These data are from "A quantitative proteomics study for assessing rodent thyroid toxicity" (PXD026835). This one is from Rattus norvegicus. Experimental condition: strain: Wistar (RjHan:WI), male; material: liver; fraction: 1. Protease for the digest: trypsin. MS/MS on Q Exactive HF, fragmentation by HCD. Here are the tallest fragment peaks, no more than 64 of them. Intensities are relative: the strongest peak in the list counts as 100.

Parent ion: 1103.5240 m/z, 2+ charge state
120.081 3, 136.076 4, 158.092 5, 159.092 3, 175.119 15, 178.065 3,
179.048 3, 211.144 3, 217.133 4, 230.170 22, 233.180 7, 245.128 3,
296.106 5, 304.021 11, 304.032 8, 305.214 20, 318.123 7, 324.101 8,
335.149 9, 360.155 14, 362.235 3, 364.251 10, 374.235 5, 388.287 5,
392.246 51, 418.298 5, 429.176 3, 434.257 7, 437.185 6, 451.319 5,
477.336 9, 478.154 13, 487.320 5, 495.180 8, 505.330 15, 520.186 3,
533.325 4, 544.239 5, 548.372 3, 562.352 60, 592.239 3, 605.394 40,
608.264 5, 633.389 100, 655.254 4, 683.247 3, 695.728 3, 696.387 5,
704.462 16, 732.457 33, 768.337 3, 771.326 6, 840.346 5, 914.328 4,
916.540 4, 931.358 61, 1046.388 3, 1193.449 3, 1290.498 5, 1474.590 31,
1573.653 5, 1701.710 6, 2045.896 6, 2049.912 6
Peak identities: y1 = 175.119; y2 = 335.149; y3 = 495.180; y4 = 608.264; y5 = 771.326; y6 = 931.358; y7 = 1046.388; y8 = 1193.449; y9 = 1290.498; y11 = 1474.590; y12 = 1573.653; y14 = 1701.710; b1 = 392.246; b2 = 505.330; b3 = 562.352; b4 = 633.389; b5 = 732.457; b7 = 916.540; y1-NH3 = 158.092; y2-NH3 = 318.123; y3-NH3 = 478.154; y6-NH3 = 914.328; b2-H2O = 487.320; a1 = 364.251; a2 = 477.336; a4 = 605.394; a5 = 704.462; int. PF-CO = 217.133; int. PF = 245.128; int. C(cam)Y-CO = 296.106; int. C(cam)Y = 324.101; int. PFD = 360.155; int. C(cam)YL = 437.185; int. PFDC(cam) = 520.186; int. PSPFD = 544.239; int. PFDC(cam)Y = 683.247; imm F = 120.081; imm Y = 136.076; intact tag = 305.214
Candidate: (tmtpro)-SLGAVPSPFDC(cam)YLC(cam)C(cam)R (high, 99%)
Calculated monoisotopic mass: 2205.0342 Da | Precursor error: -0.3 ppm | Explained intensity: 82% | Bonds covered: 14 of 15 | Protein's organism: Rattus norvegicus | Observed mass: 2205.033 Da | Peptide ends: one end was not made by the enzyme